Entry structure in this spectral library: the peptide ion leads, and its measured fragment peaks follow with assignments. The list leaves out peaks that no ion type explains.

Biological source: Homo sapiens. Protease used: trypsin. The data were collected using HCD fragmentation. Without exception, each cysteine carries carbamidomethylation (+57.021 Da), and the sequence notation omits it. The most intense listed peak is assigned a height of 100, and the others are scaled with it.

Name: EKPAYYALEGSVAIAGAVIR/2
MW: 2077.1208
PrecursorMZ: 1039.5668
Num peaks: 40
136.076 47 imm(Y)
141.102 24 PA-CO internal
169.097 58 PA internal
171.112 3 VA internal
175.119 44 y1
185.128 4 AL internal
215.138 7 LE-CO internal
228.135 7 GAV internal
235.108 6 AY internal
240.134 37 b2-H2O
242.150 6 IAG internal
243.133 3 LE internal
258.145 37 b2
288.203 9 y2
299.138 10 YY-CO internal
327.132 10 YY internal
332.160 83 PAY internal
337.186 6 b3-H2O
398.169 14 AYY internal
408.224 6 b4-H2O
426.234 7 b4
495.225 28 PAYY internal
515.329 14 y5
566.258 39 PAYYA internal
571.289 3 b5-H2O
586.368 25 y6
589.297 9 b5
679.344 14 PAYYAL internal
699.453 18 y7
770.488 37 y8
869.554 18 y9
956.592 20 y10
1013.611 100 y11
1142.654 87 y12
1255.738 73 y13
1326.774 72 y14
1489.831 53 y15
1652.896 18 y16
1723.935 9 y17
1820.989 16 y18
Est. probability: 99%